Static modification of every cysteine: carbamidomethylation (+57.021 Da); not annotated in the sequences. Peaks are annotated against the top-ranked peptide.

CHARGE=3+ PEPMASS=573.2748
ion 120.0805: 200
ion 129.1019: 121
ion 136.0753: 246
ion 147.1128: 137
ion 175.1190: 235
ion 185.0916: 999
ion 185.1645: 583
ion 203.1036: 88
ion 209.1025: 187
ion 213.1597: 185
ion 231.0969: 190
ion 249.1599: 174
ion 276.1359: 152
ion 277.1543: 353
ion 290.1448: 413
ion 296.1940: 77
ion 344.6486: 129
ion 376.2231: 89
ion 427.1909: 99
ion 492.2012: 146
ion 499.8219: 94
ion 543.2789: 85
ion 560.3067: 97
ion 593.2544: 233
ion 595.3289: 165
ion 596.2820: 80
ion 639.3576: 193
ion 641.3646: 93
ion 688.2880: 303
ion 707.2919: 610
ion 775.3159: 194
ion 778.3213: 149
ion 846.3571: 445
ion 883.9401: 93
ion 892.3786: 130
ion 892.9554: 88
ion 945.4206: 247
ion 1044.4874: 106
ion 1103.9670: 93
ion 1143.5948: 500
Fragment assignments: 175.1190 y1+; 185.1645 a2+; 213.1597 b2+; 290.1448 y2+; 296.1940 b3-H2O+; 492.2012 y4+; 593.2544 y5+; 595.3289 b7-H2O+; 707.2919 y6+; 778.3213 y7+; 892.3786 y8+
Candidate sequences:
  IVTANGGVNNANTSDDR: 0.99
Modified residues: none
Calculated monoisotopic mass: 1716.8027 Da
Explained intensity: 33%
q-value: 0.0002
Observed mass: 1716.803 Da

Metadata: Taxonomy: Flavobacterium johnsoniae. The study asks which PorP/SprF-like shuttle proteins recognize Type B C-terminal domains (CTDs) of type IX secretion substrates in Flavobacterium johnsoniae. Strains producing sfGFP fused to various CTDs, or periplasmic sfGFP as a control, were cross-linked and anti-GFP pull-downs were analysed by label-free quantitative proteomics, with three biological replicates each injected three times. Cells cross-linked with DSSO, lysed in DDM, anti-GFP agarose pull-down, short SDS-PAGE stacking, in-gel trypsin digest; nanoLC C18 50 cm, Q Exactive Plus, data-dependent top-10 HCD, label-free quantification. Conditions of this sample: strain: CJ1827 (streptomycin-resistant derivative of ATCC 17061); material: cell lysate; medium: Casitone Yeast Extract (CYE); extract: anti-GFP co-immunoprecipitation after DSSO cross-linking. The protease here was trypsin. MS/MS acquired on Q Exactive Plus. Where isotope peaks gave a fragment's charge, it was converted to its singly charged m/z.